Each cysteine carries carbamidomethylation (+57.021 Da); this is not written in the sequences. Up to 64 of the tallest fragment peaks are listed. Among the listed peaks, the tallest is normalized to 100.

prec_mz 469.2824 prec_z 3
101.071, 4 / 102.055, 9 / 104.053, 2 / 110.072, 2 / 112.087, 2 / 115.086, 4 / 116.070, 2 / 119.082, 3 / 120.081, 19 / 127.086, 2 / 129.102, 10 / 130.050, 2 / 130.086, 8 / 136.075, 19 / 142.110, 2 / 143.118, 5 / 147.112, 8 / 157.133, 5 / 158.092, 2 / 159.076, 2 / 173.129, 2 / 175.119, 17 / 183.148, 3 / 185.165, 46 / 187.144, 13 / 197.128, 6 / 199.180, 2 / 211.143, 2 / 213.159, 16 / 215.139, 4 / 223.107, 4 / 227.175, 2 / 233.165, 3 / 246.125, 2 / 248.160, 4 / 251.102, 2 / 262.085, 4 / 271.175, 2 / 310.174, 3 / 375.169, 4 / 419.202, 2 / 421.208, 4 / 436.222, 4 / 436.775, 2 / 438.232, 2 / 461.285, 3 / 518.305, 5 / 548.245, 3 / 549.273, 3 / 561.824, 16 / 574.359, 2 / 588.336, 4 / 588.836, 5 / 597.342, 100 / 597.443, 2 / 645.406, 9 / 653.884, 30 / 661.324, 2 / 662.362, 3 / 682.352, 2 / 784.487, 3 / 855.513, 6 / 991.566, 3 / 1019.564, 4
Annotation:
| m/z | ion |
|---|---|
| 175.119 | y1 +R |
| 645.406 | y5 |
| 436.775 | y7 2+ +AR |
| 518.305 | y8 2+ +Y |
| 561.824 | y9 2+ +S |
| 597.342 | y10 2+ +A |
| 653.884 | y11 2+ +L |
| 213.159 | b2 +VL |
| 158.092 | y1-NH3 |
| 271.175 | y2-NH3 |
| 784.487 | y6-NH3 |
| 855.513 | y7-NH3 |
| 588.336 | y10-H2O 2+ |
| 185.165 | a2 |
| 159.076 | internal-AS |
| 183.148 | internal-PI-CO |
| 211.143 | internal-PI |
| 223.107 | internal-SY-CO |
| 251.102 | internal-SY |
| 112.087 | imm. R-NH3 |
| 120.081 | imm. F |
| 136.075 | imm. Y |
| 588.836 | y10-H2O 2+ M+1 |
What it could be:
1. VLASYARPIFLR: very strong, 99%
Modifications: none
Precursor error: +0.9 ppm
Matched intensity: 67%
Bond coverage: 7 of 11
From protein: Long-chain fatty acid transport protein 1 (Slc27a1, Q60714)
Protein positions: 575-586
Organism: Mus musculus

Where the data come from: The biological source of the sample is Mus musculus. Sample conditions: material: retina; genotype: wild type; health: healthy; time: postnatal day 38; setting: dark rearing to postnatal day 28, then cyclic light rearing for 9 days; sex: female. The enzyme used for digestion was trypsin. These are HCD spectra acquired on Q Exactive.